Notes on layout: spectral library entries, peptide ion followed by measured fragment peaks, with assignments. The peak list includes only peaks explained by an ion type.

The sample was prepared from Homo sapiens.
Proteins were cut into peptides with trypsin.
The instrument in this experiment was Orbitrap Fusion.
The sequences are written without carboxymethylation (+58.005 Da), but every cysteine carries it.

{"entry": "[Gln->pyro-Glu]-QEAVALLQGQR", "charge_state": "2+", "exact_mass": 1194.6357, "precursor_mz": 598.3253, "Mz": [143.118,157.134,158.093,171.113,175.119,185.129,213.089,214.156,241.084,242.151,284.125,284.199,286.153,301.176,303.180,312.121,343.173,355.237,360.201,383.195,393.180,411.190,470.252,471.235,482.228,488.261,584.319,589.325,595.312,601.346,697.403,714.430,768.440,785.467,884.533], "intensity": [0.09,0.03,0.02,0.05,0.13,0.03,0.01,0.02,0.03,0.03,0.06,0.02,0.01,0.02,0.03,0.25,0.03,0.01,0.27,0.44,0.01,0.60,0.03,0.06,0.47,0.41,0.03,0.03,0.08,0.74,0.03,0.61,0.07,1.00,0.04], "ann": ["AV-CO internal","AL-CO internal","y1-NH3","AV internal","y1","AL internal","a2","LQ-CO internal","b2","LQ internal","a3","VAL internal","y2-NH3","y5++","y2","b3","y3-NH3","LLQ internal","y3","a4","b4-H2O","b4","y4-H2O","y4-NH3","b5","y4","y5-NH3","parent-H2O++","b6","y5","y6-NH3","y6","y7-NH3","y7","y8"]}
Probability correct: 0.99

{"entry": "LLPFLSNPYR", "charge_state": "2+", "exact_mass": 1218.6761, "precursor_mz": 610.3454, "Mz": [120.081,136.076,175.119,199.181,201.124,217.134,227.176,245.129,418.211,435.236,497.265,549.285,636.315,749.400,896.470,993.521], "intensity": [0.13,0.06,0.14,0.35,0.35,0.46,0.11,0.56,0.09,0.10,0.64,0.11,0.68,1.00,0.44,0.58], "ann": ["immonium F","immonium Y","y1","a2","LS internal","PF-CO internal","b2","PF internal","y3-NH3","y3","y8++","y4","y5","y6","y7","y8"]}
Probability correct: 0.99

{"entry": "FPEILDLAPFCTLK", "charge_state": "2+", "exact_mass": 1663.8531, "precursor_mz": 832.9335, "Mz": [120.081,147.113,199.108,217.134,227.103,245.129,340.189,361.246,374.173,413.242,453.277,459.265,487.260,600.346,766.386,837.424,899.506,950.502,1065.538,1178.619,1420.748,1421.748], "intensity": [0.25,0.09,0.14,0.31,0.62,0.46,0.52,0.10,0.74,0.09,0.17,0.24,0.24,0.09,1.00,0.53,0.12,0.28,0.58,0.54,0.10,0.12], "ann": ["immonium F","y1","PE-CO internal","a2","PE internal","b2","PEI internal","y3","b3","LDLA internal","PEIL internal","a4","b4","b5","y6","y7","b8","y8","y9","y10","y12","y12 M+1"]}
Probability correct: 0.99

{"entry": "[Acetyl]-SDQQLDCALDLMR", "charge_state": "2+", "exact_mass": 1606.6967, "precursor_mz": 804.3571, "Mz": [227.066,355.125,419.247,534.274,718.389,879.413,994.444,1107.529], "intensity": [0.27,0.40,0.47,0.27,0.25,0.59,1.00,0.71], "ann": ["b2-H2O","b3-H2O","y3","y4","y6","y7","y8","y9"]}
Probability correct: 0.99

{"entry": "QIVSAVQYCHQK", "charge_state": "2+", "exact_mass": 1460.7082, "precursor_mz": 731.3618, "Mz": [110.072,129.102,147.113,214.156,224.140,242.151,258.147,323.210,341.219,412.236,573.252,722.359,722.861,736.309,847.356,864.376,963.444,1121.514,1220.582], "intensity": [0.20,0.61,0.26,1.00,0.36,0.48,0.44,0.32,0.32,0.44,0.43,0.35,0.90,0.56,0.45,0.59,0.54,0.72,0.86], "ann": ["immonium H","y1-H2O","y1","a2","b2-H2O","b2","y2-NH3","b3-H2O","b3","y3","y4","parent-H2O++","parent-NH3++","y5","y6-NH3","y6","y7","y9","y10"]}
Probability correct: 0.99

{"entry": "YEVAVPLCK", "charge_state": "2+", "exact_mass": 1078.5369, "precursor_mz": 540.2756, "Mz": [129.102,130.087,136.076,147.113,265.119,293.115,308.130,518.268,688.382,787.446,916.477], "intensity": [0.67,0.18,0.90,0.28,0.62,0.56,0.25,1.00,0.40,0.38,0.18], "ann": ["y1-H2O","y1-NH3","immonium Y","y1","a2","b2","y2","y4","y6","y7","y8"]}
Probability correct: 0.99